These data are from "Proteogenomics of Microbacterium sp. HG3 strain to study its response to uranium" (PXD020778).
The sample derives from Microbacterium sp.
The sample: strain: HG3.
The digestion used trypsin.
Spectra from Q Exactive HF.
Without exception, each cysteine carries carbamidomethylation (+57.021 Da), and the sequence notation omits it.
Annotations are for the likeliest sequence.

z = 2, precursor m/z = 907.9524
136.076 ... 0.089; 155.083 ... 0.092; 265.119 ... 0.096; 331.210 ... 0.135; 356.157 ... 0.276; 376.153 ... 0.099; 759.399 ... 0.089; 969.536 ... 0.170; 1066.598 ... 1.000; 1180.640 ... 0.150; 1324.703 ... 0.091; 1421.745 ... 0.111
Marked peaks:
331.21  y3
759.40  y7
969.54  y9
1066.60  y10
1180.64  y11
1324.70  y13
1421.75  y14
376.15  b3-H2O
265.12  a2
155.08  internal PG
356.16  internal PGSN
136.08  imm Y
Candidate peptides:
- EYTPGSNPPIVDVDGVR	0.90
Mods: none
Molecular formula: C79H123N21O28
Share of listed intensity explained: 100%
Backbone bonds with an ion: 7 of 16
Order not fixed by the main ion series: E1-T3, G5-S6, P9-I10, V11-D14, G15-R17